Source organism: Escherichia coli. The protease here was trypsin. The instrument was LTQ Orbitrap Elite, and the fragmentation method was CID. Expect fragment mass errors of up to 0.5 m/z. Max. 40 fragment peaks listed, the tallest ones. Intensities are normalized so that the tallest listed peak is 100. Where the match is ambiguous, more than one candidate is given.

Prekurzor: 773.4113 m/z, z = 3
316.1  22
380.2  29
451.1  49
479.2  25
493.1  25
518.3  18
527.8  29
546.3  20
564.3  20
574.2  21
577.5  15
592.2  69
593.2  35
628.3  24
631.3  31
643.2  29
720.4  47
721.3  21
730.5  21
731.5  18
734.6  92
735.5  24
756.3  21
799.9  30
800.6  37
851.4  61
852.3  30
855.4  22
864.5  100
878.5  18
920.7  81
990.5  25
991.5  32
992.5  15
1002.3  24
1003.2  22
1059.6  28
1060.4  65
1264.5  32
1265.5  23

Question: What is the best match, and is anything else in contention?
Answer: VTDYLQMGQEVPVKVLEVDR
Probability: 99%
Other contenders: nothing close

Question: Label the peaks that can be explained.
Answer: 734.6 [y13++], 920.7 [y16++], 592.2 [b5], 851.4 [b7], 720.4 [b6], 593.2 [b5 M+1], 1264.5 [b11], 631.3 [y5], 799.9 [y14++], 852.3 [b7 M+1], 527.8 [y9++ or y14-H2O+++], 1059.6 [y18++], 479.2 [b4 or y8++], 1002.3 [y17++], 1265.5 [b11 M+1], 316.1 [b3], 855.4 [y15-NH3++ or y15-H2O++], 721.3 [b6 M+1], 730.5 [y6], 574.2 [b10-H2O++ or b5-H2O], 564.3 [a5], 518.3 [y4], 577.5 [y10++]

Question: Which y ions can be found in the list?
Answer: y4, y5, y6, y10, y13, y14, y16, y17 and y18.

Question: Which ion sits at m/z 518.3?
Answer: Peak at m/z 518.3, assigned y4: the last 4 residues (EVDR), charge 1+.

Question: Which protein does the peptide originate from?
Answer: Polyribonucleotide nucleotidyltransferase (pnp, Q8X9M3), residues 662 to 681.